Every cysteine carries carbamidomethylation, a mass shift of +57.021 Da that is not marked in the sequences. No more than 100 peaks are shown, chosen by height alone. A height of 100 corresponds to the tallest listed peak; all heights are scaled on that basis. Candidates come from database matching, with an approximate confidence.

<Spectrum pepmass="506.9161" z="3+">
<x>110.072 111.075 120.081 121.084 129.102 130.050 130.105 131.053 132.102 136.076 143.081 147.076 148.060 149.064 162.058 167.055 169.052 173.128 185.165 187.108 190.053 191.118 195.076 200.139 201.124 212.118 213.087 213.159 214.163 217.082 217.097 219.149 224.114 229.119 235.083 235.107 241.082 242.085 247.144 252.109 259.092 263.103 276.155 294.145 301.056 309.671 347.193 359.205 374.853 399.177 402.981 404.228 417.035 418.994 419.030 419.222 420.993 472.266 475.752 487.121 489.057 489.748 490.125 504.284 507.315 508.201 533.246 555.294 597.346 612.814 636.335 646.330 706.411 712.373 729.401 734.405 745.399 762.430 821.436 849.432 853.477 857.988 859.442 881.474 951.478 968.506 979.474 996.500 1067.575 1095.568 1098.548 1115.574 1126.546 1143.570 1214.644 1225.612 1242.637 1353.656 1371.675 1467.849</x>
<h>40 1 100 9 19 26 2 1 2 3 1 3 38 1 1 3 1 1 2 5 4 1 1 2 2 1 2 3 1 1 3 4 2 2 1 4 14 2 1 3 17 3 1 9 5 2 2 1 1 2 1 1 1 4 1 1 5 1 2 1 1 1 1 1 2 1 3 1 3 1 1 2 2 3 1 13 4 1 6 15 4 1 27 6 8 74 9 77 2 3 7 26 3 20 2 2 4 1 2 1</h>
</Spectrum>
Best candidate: FDNRLVNHFVEE
Probability correct: 99%
Mods: none
Elemental formula: C68H99N19O21
Precursor error: +0.1 ppm
Intensity explained: 72%
Bond coverage: 9 of 11
Species: Homo sapiens
Cleavage: one end was not made by the enzyme
Stretches of unproven order: F1-D2, N3-R4
Assignments:
m/z 110.072: Imm-H
m/z 111.075: Imm-H isotope
m/z 120.081: Imm-F
m/z 121.084: Imm-F isotope
m/z 130.050: y1-H2O
m/z 131.053: y1-H2O isotope
m/z 148.060: y1
m/z 149.064: y1 isotope
m/z 185.165: internal LV-CO
m/z 201.124: internal VE-CO
m/z 213.159: internal LV
m/z 219.149: internal FV-CO
m/z 224.114: internal NH-CO
m/z 229.119: internal VE
m/z 235.107: a2
m/z 247.144: internal FV
m/z 252.109: internal NH
m/z 259.092: y2-H2O
m/z 263.103: b2
m/z 399.177: internal NHF
m/z 489.748: b8-H2O^2
m/z 533.246: b4
m/z 612.814: b10-H2O^2
m/z 646.330: b5
m/z 745.399: b6
m/z 859.442: b7
m/z 968.506: a8
m/z 979.474: b8-NH3
m/z 996.500: b8
m/z 1115.574: a9
m/z 1126.546: b9-NH3
m/z 1143.570: b9
m/z 1214.644: a10
m/z 1225.612: b10-NH3
m/z 1242.637: b10
m/z 1371.675: b11

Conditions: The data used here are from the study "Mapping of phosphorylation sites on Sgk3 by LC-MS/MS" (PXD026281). Source species: Homo sapiens. Sample conditions: strain: HEK 293T cells (expression host); material: purified recombinant Sgk3 protein; extract: GluC digest. The proteins were cleaved with Glu-C. Recorded on Q Exactive. Fragment m/z values are singly charged equivalents where a charge could be assigned, and as recorded otherwise.